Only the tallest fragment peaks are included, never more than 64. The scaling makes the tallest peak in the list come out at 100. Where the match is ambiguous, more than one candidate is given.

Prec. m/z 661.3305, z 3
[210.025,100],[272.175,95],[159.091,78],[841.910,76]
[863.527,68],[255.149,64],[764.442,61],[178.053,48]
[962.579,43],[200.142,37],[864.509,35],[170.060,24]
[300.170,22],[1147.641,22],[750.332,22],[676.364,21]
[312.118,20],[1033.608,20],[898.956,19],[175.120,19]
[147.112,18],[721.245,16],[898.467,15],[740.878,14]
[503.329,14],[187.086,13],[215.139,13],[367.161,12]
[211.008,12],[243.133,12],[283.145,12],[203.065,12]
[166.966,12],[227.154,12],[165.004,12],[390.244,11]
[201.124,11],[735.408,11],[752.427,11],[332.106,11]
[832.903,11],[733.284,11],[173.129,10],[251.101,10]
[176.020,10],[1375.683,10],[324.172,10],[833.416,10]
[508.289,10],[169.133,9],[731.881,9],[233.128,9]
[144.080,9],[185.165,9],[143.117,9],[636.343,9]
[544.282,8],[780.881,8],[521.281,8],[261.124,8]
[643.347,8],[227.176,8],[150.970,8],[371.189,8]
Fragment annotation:
ion	m/z
y1+	147.11
y3+	390.24
y4+	503.33
y6+	764.44
y8+	962.58
y9+	1033.61
y10+	1147.64
y12++	676.36
y13++	740.88
y15++	841.91
y16++	898.47
b2+	300.17
y13-H2O++	731.88
y15-H2O++	832.90
a2+	272.18
internal LS-CO	173.13
internal LS	201.12
internal SD	203.07
internal SDE	332.11
immonium W	159.09
Sequences that fit:
#1 WLSDECTNAVVNFLSRK - 99%
Mods: none; Theoretical neutral mass: 1980.9727 Da; Precursor mass error: -1.6 ppm; Backbone bonds with an ion: 11 of 16; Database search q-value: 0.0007; Protein match: Enoyl-CoA delta isomerase 2 (ECI2, O75521); Protein positions: 375-391; Organism: Homo sapiens; Observed mass: 1980.970 Da; Residues whose order the peaks leave open: S3-D4, C6-T7, N12-F13, S15-R16

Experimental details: Organisms in this study: Homo sapiens and Mus musculus. The sample was digested using trypsin. Instrument: Q Exactive.